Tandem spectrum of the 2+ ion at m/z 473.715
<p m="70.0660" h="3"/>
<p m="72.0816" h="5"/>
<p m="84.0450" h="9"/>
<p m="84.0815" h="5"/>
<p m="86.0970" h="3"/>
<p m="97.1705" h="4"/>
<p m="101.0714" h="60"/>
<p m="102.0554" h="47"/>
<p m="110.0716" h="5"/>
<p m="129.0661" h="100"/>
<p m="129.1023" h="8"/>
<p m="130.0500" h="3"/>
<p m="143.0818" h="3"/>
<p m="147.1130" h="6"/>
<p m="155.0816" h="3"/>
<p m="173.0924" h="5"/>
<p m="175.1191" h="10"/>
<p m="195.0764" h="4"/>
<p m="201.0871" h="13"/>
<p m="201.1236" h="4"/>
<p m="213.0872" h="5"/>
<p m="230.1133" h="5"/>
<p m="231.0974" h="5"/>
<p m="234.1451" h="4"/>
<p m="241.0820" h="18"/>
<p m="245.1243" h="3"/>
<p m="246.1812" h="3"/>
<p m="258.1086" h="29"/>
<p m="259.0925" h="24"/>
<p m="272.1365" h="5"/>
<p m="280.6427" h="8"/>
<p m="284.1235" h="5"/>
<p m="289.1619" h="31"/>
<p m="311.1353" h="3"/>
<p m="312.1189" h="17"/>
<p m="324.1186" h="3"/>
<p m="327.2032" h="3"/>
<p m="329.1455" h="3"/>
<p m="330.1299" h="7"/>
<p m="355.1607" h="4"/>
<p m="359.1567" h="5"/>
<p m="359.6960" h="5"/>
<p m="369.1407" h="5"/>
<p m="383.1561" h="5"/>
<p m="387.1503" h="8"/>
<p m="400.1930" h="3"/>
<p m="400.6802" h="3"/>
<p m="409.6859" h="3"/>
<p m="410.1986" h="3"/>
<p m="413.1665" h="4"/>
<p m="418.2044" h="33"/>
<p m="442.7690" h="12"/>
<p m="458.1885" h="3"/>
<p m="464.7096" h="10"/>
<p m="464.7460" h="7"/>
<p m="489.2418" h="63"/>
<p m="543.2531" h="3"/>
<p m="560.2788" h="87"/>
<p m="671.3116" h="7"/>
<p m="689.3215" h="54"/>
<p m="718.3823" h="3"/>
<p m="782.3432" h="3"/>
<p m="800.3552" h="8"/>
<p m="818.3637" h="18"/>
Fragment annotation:
84.0450 → immonium E-H2O
101.0714 → a2
102.0554 → immonium E
129.0661 → b2
143.0818 → internal AA
173.0924 → internal AE-CO
175.1191 → y1
201.0871 → internal AE
230.1133 → a3
231.0974 → internal EE-CO
241.0820 → internal EE-H2O
245.1243 → y4²⁺
258.1086 → b3
259.0925 → internal EE
272.1365 → y2-NH3
280.6427 → y5²⁺
289.1619 → y2
312.1189 → internal AEE-H2O
330.1299 → internal AEE
359.1567 → a4
369.1407 → b4-H2O
387.1503 → b4
400.1930 → y3-H2O
400.6802 → y7-H2O²⁺
409.6859 → y7²⁺
418.2044 → y3
458.1885 → b5
464.7096 → precursor-H2O²⁺
489.2418 → y4
543.2531 → y5-NH3
560.2788 → y5
671.3116 → y6-H2O
689.3215 → y6
800.3552 → y7-H2O
818.3637 → y7
Call: GAEEAAENR
Est. probability: 99%
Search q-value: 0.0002
Protein match: Vinculin (Vinc, O46037)

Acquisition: Derived from Drosophila melanogaster. Conditions of this sample: strain: S2R+; material: cells; genotype: control knockdown (lacZ dsRNA). Cleavage enzyme: trypsin. Instrument: Q Exactive Plus (fragmentation by HCD).